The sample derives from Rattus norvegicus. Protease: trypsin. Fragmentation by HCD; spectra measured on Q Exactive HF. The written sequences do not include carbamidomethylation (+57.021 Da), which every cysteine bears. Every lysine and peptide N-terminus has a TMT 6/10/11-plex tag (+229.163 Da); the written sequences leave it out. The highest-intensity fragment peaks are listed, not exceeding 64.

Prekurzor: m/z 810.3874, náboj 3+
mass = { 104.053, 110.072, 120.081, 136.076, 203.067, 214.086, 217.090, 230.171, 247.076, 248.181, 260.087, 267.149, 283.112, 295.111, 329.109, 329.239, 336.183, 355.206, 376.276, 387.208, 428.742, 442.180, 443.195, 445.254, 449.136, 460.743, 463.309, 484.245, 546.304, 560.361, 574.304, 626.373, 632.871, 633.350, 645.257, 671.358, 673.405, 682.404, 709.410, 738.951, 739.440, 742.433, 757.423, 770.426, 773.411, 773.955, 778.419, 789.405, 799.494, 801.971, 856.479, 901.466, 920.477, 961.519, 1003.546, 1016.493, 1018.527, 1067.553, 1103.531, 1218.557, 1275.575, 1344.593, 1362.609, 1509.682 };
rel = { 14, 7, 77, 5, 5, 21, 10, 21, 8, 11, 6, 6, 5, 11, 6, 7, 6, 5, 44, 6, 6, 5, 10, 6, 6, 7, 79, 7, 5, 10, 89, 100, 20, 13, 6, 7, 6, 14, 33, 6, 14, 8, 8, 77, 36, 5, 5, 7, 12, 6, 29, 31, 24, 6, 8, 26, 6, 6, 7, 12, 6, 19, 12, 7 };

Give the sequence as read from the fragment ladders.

Precursor (3+) at m/z 810.3874: neutral mass 2428.140 Da.

Here is the y series, read from the C-terminus and starting from water plus a proton (19.018):
y1 376.276: +357.258 = K(+229.16)
y2 463.309: +87.033 = S
y3 626.373: +163.064 = Y
y4 773.411: +147.038 = M(+15.99)
y5 920.477: +147.066 = F
y6 1067.553: +147.076 = F
Last y -> MH+ (whole peptide): 1361.59 = a gap of unknown composition

The b-ion series, read from the N-terminus, with a start of 1.007 (one proton):
b? 574.304: +573.297 = a gap of unknown composition
b? 671.358: +97.054 = P
b? 770.426: +99.068 = V
b? 901.466: +131.040 = M
b? 1016.493: +115.027 = D
b? 1103.531: +87.038 = S
b? 1218.557: +115.026 = D
b? 1275.575: +57.018 = G
b? 1362.609: +87.034 = S
b? 1509.682: +147.073 = F

The steps fix {573.297}PVMDSDGSFFM[+15.9949]YSK, where a mass stands for residues that they leave open.

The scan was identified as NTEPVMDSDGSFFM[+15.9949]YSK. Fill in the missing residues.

[+229.1629]-NTE accounts for the 573.297 gap (calc. 573.296).
Total: 2428.133 Da calculated, 2428.140 Da from the precursor.

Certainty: 0.99
Fragment annotation:
M immonium	104.053
F immonium	120.081
Y immonium	136.076
internal DS	203.067
tag ion	230.171
internal MD	247.076
internal SDG	260.087
internal FM[+15.9949]	295.111
y4-CH4SO++	355.206
y1	376.276
y4++	387.208
y5-CH4SO++	428.742
internal FFM[+15.9949]	442.180
internal PVMD	443.195
internal MDSD	449.136
y5++	460.743
y2	463.309
a3	546.304
b3	574.304
y3	626.373
internal PVMDSD	645.257
b4	671.358
y4-CH4SO	709.410
a5	742.433
b5	770.426
y4	773.411
y5-CH4SO	856.479
b6	901.466
y5	920.477
y6-CH4SO	1003.546
b7	1016.493
y6	1067.553
b8	1103.531
b9	1218.557
b10	1275.575
b11-H2O	1344.593
b11	1362.609
b12	1509.682